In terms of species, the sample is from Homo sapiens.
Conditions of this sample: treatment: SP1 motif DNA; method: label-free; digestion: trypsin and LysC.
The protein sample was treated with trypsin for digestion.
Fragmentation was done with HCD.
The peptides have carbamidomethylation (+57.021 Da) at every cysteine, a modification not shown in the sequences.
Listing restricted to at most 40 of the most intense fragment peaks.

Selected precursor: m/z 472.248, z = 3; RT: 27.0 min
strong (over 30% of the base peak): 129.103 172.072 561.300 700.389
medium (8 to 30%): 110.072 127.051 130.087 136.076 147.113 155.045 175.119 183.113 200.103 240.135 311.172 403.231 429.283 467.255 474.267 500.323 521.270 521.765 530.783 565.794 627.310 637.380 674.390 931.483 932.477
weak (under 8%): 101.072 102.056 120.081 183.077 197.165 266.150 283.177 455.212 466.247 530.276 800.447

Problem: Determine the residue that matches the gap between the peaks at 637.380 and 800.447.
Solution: A difference of 163.067 is observed; it matches tyrosine (Y), residue mass 163.063.

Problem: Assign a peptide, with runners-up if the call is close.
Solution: GNIAQMYHAPGKK (prob. 99%)

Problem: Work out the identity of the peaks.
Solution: {"147.11": "y1", "429.28": "y4", "500.32": "y5", "637.38": "y6", "800.45": "y7", "931.48": "y8", "466.25": "y8++", "530.28": "y9++", "565.79": "y10++", "172.07": "b2", "129.10": "y1-H2O", "130.09": "y1-NH3", "521.77": "y9-NH3++", "155.05": "b2-NH3", "283.18": "internal PGK", "101.07": "imm. Q", "110.07": "imm. H", "136.08": "imm. Y"}

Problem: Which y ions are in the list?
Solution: y1, y4, y5, y6, y7, y8, y9 and y10.

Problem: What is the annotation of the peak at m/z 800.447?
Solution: You are looking at y7 at m/z 800.447, which corresponds to the last 7 residues (YHAPGKK), charge 1+.

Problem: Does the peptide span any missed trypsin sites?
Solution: Cleavage was missed after K12, for a total of 1.

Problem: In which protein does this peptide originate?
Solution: Periodic tryptophan protein 2 homolog (PWP2, Q15269), residues 116 to 128.